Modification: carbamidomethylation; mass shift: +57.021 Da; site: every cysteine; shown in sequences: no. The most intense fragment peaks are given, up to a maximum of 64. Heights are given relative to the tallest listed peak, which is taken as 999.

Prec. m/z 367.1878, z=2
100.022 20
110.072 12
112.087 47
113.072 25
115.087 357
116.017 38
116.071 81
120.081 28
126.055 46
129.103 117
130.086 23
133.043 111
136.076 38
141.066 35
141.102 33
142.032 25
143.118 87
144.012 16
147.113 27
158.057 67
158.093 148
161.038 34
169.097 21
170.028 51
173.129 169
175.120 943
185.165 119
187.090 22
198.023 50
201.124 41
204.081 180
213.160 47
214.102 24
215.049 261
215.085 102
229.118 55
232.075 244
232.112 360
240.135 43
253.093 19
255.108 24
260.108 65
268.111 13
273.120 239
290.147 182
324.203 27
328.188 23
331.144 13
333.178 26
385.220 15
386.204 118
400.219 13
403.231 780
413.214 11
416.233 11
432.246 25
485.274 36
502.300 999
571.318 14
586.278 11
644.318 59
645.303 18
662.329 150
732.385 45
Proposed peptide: AMGADIR
Confidence in the match: possible, 40%
Runners-up: AMGAIDR, unlikely, 30%
The order of two neighbouring residues is in doubt.
Fragment assignments under the best match:
y1	175.120
y3	403.231
y6	662.329
b3	260.108
b4	331.144
y1-NH3	158.093
y3-H2O	385.220
y3-NH3	386.204
y6-H2O	644.318
y6-NH3	645.303
a3	232.112
imm. R-NH3	112.087

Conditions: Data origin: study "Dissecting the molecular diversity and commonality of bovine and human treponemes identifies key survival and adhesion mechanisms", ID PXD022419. Recorded for this sample: material: cell pellet. Peptides were produced with trypsin as the protease. The instrument in this experiment was Q Exactive.